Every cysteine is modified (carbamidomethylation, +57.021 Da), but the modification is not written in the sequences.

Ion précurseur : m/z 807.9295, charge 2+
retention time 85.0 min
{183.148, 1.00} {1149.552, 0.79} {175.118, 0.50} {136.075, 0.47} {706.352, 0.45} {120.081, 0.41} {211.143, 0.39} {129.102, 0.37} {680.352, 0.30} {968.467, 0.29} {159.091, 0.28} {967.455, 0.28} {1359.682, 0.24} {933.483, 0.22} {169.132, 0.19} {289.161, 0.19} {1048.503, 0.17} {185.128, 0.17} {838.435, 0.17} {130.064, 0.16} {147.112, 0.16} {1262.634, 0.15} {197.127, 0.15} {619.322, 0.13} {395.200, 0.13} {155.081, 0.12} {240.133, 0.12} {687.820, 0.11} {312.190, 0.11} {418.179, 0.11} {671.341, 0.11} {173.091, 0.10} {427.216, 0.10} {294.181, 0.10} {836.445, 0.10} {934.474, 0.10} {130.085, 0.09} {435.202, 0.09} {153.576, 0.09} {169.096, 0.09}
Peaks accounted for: 175.118: y1, 435.202: y3, 619.322: y5, 706.352: y6, 933.483: y8, 1048.503: y9, 1149.552: y10, 1262.634: y11, 1359.682: y12, 680.352: y12(2+), 418.179: y3-NH3, 671.341: y12-H2O(2+), 129.102: a2, 294.181: PIT-H2O internal, 312.190: PIT internal, 427.216: PITD internal
Match: VGVPITDNLSALMER
Certainty: secure, 99%
Other candidates: none in contention
Formula: C69H119N19O23S
Monoisotopic mass: 1613.8447 Da
Mass error: -0.2 ppm
Bonds covered: 9 of 14
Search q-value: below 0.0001
Protein match: 4-hydroxy-tetrahydrodipicolinate reductase (dapB, A0A0K2G7A9)
Location: 54-68
Observed mass: 1613.844 Da

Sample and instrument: The sample material stems from Nitrospira moscoviensis. The sample was digested using trypsin. Measurements were performed with Q Exactive as the instrument.